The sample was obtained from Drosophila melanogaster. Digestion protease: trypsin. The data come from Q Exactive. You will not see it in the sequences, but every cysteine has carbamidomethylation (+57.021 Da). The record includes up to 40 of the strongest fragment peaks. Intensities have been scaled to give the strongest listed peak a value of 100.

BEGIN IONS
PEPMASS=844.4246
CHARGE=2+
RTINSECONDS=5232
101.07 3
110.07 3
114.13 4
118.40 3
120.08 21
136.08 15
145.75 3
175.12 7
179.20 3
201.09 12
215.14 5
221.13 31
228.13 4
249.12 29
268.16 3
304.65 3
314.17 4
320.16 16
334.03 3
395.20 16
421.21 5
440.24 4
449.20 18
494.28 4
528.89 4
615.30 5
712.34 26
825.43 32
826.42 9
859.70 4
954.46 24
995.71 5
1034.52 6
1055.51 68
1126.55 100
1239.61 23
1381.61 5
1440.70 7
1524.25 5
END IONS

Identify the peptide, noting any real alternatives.
TFAEIATEISMVGYR (0.99)

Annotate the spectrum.
immonium F 120.08, immonium Y 136.08, y1 175.12, internal AE 201.09, a2 221.13, b2 249.12, internal AEI 314.17, b3 320.16, y3 395.20, a4 421.21, b4 449.20, y4 494.28, y6 712.34, y7 825.43, y8 954.46, y9 1055.51, y10 1126.55

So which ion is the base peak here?
m/z 1126.55 is assigned as y10, that is, the last 10 residues (ATEISMVGYR), charge 1+.

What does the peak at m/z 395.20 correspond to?
m/z 395.20 = y3; the last 3 residues (GYR), charge 1+.

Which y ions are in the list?
y1, y3, y4, y6, y7, y8, y9 and y10.

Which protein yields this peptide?
Dynein heavy chain at 62B (Dhc62B, Q7KVA7), residues 341 to 355.